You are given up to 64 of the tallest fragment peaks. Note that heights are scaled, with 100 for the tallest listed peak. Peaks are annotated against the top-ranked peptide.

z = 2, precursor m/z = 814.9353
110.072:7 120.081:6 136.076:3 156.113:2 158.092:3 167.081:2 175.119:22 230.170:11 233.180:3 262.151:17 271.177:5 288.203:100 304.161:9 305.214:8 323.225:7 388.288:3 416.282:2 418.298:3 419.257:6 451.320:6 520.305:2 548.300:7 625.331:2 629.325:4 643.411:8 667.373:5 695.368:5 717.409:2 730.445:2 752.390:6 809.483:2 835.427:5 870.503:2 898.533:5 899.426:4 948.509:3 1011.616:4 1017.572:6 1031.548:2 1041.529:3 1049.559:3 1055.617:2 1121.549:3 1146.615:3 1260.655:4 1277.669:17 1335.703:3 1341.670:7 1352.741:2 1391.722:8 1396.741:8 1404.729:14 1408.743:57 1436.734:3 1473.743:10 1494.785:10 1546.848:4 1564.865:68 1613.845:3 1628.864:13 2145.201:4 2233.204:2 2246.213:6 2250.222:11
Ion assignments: y1 175.12, y2 288.20, y6 730.45, b1 419.26, b2 548.30, b3 695.37, b4 752.39, b5 899.43, b9 1341.67, y1-NH3 158.09, y2-NH3 271.18, y8-CH4SO 870.50, y9-CH4SO 1017.57, y10-CH4SO 1146.62, b5-CH4SO 835.43, b6-CH4SO 948.51, b7-CH4SO 1049.56, b9-CH4SO 1277.67, b10-H2O 1436.73, a2 520.31, a3 667.37, parent 1628.86, Imm-F 120.08, intact tag 305.21
Interpretation: [TMTpro]-NEFGM[Oxidation]LTLDIR
Assignment confidence: 0.99
Runners-up: none found
PTMs: a TMTpro tag on the N-terminus and oxidation on M5; Chemical formula: C65[13C]7H118N16[15N]2O22S; Error: -0.2 ppm; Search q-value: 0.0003; From protein: Myomesin-3 (MYOM3, A0A9F2N3M7); Position in protein: 188-198; Measured neutral mass: 1627.856 Da; Order not shown by the fragments: L6-D9

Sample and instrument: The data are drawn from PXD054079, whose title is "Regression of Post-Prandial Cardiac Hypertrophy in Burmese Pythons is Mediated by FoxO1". The sample under study is from Python bivittatus. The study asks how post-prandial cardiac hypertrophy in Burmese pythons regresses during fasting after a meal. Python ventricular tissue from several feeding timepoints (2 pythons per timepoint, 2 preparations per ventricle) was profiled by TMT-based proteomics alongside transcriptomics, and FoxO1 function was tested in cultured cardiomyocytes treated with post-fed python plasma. Peptides were produced with trypsin as the protease. The instrument in this experiment was Q Exactive HF-X. These are deconvoluted peaks, so an ion of higher charge, the precursor included, can appear at its 1+ m/z.